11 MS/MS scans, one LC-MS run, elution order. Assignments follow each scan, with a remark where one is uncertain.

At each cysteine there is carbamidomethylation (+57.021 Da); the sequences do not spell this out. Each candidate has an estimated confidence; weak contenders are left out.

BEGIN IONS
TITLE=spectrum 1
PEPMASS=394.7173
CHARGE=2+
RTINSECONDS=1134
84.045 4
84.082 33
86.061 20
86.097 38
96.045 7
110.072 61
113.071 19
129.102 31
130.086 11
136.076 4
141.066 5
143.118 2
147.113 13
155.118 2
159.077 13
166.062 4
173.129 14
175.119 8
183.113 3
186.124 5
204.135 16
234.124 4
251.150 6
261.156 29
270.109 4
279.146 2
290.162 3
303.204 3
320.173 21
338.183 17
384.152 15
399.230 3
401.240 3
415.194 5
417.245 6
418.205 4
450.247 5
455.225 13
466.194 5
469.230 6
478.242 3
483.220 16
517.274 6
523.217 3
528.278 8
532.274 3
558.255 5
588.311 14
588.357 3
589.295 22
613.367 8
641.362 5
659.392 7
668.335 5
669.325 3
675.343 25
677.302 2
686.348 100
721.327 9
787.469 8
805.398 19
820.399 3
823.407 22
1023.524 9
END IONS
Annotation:
mz,ion
175.119,y_1 +R
418.205,y_3 +QD
517.274,y_4 +V
588.311,y_5 +A
675.343,y_6 +S
183.113,b_2-H2O
173.129,a_2
84.045,Imm-Q-NH3
86.097,Imm-L/I
Call: LSAVQDR
Estimated confidence: 0.85
Calculated monoisotopic mass: 787.4188 Da | Intensity explained: 15%

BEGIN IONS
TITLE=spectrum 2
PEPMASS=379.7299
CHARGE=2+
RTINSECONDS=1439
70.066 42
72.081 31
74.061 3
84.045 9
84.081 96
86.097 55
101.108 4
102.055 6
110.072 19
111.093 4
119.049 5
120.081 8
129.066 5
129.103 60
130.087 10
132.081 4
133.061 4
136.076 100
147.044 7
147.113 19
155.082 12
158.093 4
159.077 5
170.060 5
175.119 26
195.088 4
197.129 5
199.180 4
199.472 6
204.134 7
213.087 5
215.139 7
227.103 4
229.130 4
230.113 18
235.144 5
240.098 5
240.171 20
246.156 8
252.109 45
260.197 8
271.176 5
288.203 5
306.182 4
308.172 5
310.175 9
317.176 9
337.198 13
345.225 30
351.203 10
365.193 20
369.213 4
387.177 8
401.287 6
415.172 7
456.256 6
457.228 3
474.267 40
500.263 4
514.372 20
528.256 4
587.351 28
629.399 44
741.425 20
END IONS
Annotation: no ion series assigned
Call: not identified

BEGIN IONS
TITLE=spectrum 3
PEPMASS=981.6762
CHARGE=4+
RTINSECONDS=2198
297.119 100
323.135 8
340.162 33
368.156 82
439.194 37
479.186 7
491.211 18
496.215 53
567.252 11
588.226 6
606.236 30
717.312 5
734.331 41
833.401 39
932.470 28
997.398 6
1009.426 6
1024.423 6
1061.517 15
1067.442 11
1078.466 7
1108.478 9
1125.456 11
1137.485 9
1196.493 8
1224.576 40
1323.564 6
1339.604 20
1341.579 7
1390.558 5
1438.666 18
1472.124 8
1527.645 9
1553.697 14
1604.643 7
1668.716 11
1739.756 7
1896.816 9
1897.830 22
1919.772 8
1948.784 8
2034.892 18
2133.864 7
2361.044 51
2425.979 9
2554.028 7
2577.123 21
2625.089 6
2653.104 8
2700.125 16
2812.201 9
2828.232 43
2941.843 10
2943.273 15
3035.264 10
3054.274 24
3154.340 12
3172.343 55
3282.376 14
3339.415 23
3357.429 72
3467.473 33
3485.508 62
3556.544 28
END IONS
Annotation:
mz,ion
491.211,y_4
606.236,y_5 +D
734.331,y_6 +K
833.401,y_7 +V
932.470,y_8 +V
1061.517,y_9 +E
1224.576,y_10 +Y
1339.604,y_11 +D
1438.666,y_12 +V
1553.697,y_13 +D
1668.716,y_14 +D
1739.756,y_15 +A
1897.830,y_17 +GT
2034.892,y_18 +H
2361.044,y_22
2577.123,y_24 +TD
2828.232,y_27 +GGH
2943.273,y_28 +D
1472.124,y_28++
3172.343,y_30 +TQ
3357.429,y_32 +GQ
3485.508,y_34 +GA
3556.544,y_35 +A
297.119,b_3 +(-17.03)-QQG
368.156,b_4 +A
439.194,b_5 +A
496.215,b_6 +G
567.252,b_7 +A
2700.125,b_29
588.226,y_5-H2O
717.312,y_6-NH3
1009.426,y_18-NH3++
1108.478,y_20-NH3++
3054.274,y_29-NH3
1527.645,y_29-NH3++
3154.340,y_30-H2O
3282.376,y_31-H2O
3339.415,y_32-H2O
3467.473,y_34-H2O
479.186,b_6-NH3
1078.466,b_12-H2O
340.162,a_4
Call: (-17.03)-QQGAAGAGQTQDGGHTDAGPTHGTADDVDYEVVKDNDDK
Estimated confidence: 0.99
Calculated monoisotopic mass: 3922.6750 Da | Intensity explained: 87% | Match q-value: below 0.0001 | Protein: Chaperone protein DnaK (dnaK, A0A0B7GVT9)

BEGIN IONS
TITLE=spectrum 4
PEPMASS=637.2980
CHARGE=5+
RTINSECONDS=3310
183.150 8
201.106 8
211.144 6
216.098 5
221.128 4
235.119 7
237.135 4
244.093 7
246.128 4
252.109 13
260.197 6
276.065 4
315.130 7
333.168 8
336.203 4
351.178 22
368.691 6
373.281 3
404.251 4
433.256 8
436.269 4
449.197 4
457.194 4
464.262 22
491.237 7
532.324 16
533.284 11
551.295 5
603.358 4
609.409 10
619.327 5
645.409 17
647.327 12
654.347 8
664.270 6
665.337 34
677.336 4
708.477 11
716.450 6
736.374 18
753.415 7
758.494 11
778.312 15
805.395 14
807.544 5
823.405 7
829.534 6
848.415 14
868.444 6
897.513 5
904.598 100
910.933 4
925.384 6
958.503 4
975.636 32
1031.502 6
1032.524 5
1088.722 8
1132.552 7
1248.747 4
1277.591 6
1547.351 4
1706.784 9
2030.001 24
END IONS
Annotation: no ion series assigned
Call: not identified

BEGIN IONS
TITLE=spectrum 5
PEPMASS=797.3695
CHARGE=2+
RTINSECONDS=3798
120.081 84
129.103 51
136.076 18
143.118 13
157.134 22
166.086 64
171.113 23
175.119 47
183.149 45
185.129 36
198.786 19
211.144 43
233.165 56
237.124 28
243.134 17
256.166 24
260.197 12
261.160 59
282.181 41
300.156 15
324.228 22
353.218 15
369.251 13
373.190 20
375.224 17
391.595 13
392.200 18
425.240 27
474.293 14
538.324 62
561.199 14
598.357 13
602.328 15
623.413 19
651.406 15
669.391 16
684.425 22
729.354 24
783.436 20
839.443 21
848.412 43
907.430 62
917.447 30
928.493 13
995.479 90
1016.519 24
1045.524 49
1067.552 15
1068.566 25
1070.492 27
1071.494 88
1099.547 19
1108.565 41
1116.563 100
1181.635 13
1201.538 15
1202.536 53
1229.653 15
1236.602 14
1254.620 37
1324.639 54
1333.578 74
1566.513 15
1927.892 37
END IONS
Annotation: no ion series assigned
Call: no reliable match

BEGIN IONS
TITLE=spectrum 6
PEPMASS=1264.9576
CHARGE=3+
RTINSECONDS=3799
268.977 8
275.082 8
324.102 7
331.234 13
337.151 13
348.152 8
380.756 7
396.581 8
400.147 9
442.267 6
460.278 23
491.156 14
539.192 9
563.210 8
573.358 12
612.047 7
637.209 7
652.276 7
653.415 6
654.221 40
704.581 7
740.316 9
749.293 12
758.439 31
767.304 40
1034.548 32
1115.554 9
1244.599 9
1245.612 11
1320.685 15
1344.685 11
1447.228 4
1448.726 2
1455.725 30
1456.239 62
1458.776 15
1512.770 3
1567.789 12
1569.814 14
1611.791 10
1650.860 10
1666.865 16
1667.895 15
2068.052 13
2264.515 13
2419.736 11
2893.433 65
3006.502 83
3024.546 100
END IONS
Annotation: no ion series assigned
Call: no reliable match

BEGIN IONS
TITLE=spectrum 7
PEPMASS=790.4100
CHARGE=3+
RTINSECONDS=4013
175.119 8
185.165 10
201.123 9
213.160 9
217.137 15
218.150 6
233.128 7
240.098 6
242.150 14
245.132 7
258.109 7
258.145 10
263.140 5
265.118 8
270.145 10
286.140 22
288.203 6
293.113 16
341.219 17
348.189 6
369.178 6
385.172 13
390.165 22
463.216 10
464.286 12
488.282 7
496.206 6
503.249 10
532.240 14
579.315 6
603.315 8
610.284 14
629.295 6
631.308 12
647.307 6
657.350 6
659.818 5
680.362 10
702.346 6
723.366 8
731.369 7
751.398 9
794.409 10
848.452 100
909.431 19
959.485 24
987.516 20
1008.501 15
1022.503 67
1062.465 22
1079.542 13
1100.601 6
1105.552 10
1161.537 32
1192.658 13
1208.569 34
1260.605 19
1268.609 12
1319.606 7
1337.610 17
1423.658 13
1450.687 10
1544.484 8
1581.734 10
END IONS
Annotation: no ion series assigned
Call: no reliable match
Some peaks fit a peptide that may have been co-isolated: VLQIGSPYEIYEQPATDFVAK (3+), giving b_2 213.160, y_2 218.150, b_3 341.219, y_4 464.286, y_5 579.315, y_6 680.362, y_7 751.398, y_8 848.452, b_9 987.516, b_10 1100.601, y_10 1105.552, y_11 1268.609

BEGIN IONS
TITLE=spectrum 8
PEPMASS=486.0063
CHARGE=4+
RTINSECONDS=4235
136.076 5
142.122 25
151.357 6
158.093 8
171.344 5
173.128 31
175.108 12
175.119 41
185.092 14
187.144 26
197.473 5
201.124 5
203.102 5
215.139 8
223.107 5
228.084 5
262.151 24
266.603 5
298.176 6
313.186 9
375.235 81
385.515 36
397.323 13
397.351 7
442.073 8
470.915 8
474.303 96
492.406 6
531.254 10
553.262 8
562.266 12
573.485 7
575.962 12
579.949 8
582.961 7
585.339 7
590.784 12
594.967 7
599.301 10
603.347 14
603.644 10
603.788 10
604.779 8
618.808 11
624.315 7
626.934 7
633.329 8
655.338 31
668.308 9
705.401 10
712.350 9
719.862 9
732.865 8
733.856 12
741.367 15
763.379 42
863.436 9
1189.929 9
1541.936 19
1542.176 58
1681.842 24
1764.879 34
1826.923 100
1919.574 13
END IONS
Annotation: no ion series assigned
Call: no confident match

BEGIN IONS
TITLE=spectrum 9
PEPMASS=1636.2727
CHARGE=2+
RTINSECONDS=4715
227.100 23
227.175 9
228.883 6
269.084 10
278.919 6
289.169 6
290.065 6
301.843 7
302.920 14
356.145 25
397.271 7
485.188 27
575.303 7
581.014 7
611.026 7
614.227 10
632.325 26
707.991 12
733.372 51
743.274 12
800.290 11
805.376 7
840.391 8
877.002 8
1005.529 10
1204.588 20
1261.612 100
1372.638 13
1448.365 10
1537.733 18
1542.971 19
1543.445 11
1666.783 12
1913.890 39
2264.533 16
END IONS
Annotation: no ion series assigned
Call: no peptide assigned

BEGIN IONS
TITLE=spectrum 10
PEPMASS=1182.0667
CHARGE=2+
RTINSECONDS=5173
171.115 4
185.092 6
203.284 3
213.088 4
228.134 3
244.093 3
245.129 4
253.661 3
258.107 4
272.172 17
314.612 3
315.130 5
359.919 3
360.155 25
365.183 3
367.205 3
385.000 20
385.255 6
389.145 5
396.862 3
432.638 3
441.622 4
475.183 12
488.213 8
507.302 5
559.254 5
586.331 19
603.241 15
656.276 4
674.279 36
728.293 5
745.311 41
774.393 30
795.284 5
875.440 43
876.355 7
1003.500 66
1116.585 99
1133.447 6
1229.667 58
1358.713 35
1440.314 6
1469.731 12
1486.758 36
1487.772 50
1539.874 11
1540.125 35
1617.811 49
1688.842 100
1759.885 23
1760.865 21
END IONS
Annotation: no ion series assigned
Call: no peptide assigned
Some peaks fit a peptide that may have been co-isolated: DPFDQAAMQEIIQTGMSNLPR (2+), giving b_2 213.088, y_2 272.172, b_3 360.155, y_3 385.255, b_4 475.183, y_5 586.331, b_5 603.241, b_6 674.279, b_7 745.311, y_7 774.393, y_8 875.440, b_8 876.355, y_9 1003.500, y_10 1116.585, y_11 1229.667, y_12 1358.713, y_14 1617.811, y_15 1688.842, y_16 1759.885

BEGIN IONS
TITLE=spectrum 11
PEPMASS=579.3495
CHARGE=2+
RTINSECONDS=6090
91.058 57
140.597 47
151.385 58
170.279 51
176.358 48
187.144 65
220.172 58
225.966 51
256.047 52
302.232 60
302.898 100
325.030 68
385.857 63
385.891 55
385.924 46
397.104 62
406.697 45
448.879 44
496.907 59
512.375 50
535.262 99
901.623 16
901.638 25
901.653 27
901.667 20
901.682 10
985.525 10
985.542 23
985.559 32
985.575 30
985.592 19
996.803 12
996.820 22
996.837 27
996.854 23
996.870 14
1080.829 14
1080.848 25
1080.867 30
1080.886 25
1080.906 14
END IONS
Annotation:
mz,ion
985.592,y_8
Call: ATLQLLQDKK
Estimated confidence: 0.35

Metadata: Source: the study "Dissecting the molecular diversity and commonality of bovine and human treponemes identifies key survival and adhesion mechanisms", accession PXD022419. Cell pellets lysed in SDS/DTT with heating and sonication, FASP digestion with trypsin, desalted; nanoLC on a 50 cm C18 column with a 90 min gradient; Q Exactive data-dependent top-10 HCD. The peptides come from proteins digested with trypsin. Mass spectrometer: Q Exactive.